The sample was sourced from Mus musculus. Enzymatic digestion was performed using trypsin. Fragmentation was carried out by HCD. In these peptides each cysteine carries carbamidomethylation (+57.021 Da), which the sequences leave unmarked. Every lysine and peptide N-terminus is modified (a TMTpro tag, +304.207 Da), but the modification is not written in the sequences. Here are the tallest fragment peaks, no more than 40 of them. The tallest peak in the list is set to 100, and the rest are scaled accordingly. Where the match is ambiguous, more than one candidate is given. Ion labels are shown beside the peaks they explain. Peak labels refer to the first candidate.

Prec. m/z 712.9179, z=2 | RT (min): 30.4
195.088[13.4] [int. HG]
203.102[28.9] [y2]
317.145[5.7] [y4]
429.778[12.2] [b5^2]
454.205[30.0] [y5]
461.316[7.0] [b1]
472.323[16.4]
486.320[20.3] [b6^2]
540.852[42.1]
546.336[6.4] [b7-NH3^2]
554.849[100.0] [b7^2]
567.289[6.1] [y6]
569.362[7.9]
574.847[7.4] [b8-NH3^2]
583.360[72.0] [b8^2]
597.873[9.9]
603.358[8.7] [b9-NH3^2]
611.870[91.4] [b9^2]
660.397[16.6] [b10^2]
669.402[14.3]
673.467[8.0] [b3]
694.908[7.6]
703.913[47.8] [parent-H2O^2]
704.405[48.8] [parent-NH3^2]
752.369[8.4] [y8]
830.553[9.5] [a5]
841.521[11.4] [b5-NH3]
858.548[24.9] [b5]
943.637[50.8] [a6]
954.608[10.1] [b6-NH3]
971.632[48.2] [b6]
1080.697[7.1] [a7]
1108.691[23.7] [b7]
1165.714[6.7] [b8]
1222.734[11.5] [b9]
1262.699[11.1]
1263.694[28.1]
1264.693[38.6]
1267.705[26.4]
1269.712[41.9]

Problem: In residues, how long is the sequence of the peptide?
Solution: Its length is 11 residues.

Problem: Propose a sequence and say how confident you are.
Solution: RVLGQLHGGPS [firm]

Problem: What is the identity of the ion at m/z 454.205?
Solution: Assignment for m/z 454.205: y5, i.e. the last 5 residues (HGGPS), charge 1+.

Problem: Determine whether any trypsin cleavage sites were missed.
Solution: Number missed: 1, directly after R1.